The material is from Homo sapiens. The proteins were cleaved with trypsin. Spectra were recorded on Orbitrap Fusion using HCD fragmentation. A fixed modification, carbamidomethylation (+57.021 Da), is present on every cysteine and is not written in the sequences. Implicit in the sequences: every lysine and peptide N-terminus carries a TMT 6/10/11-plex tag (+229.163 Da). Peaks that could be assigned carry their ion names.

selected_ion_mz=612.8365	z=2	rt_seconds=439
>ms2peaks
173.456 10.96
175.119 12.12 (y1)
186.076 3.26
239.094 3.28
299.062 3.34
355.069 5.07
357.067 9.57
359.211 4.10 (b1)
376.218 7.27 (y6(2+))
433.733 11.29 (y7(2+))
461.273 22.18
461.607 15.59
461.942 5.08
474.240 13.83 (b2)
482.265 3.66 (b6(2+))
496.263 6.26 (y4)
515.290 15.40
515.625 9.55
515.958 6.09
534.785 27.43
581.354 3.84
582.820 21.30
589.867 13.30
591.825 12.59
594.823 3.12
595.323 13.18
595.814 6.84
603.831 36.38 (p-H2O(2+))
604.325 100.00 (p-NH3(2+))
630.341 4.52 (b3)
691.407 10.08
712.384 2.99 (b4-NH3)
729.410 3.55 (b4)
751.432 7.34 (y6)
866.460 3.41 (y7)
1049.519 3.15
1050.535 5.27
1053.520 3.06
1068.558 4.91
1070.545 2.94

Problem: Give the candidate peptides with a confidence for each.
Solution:
#1 EDRVPHSR, probability 99%

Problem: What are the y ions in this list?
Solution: y1, y4, y6 and y7.

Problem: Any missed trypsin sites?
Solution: Uncut after R3; total 1.

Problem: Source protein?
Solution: Fibronectin (FN1, P02751), residues 1494 to 1501.

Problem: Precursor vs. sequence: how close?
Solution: The deviation from the calculated m/z of 612.8360 is +0.9 ppm.